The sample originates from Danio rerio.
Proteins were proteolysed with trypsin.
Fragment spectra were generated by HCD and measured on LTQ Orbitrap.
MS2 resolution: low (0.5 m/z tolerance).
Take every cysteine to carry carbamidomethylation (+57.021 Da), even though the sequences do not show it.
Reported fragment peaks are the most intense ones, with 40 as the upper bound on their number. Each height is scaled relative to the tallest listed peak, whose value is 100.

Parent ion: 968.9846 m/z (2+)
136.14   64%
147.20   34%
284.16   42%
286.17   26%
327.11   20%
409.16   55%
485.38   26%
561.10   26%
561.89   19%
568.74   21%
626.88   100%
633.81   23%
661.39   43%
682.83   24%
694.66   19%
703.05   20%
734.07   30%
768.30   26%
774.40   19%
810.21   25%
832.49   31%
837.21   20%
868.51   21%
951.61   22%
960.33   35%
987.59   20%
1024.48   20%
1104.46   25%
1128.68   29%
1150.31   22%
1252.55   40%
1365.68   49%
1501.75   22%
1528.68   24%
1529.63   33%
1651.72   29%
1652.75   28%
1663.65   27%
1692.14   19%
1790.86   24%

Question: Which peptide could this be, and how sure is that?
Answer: ERPAYAVYGNMLYYVK
Reliability: 0.99
Next best: none

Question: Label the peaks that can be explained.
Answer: {"147.20": "y(1)", "409.16": "y(3)", "987.59": "y(8)", "1651.72": "y(14)", "286.17": "b(2)", "1252.55": "b(11)", "626.88": "b(11)++", "1365.68": "b(12)", "1528.68": "b(13)", "1790.86": "b(15)", "1104.46": "b(10)-NH3", "960.33": "precursor-H2O++", "136.14": "imm Y", "1652.75": "y(14) isotope"}

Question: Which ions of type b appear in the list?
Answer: b2, b11, b12, b13 and b15.

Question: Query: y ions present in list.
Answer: y1, y3, y8 and y14.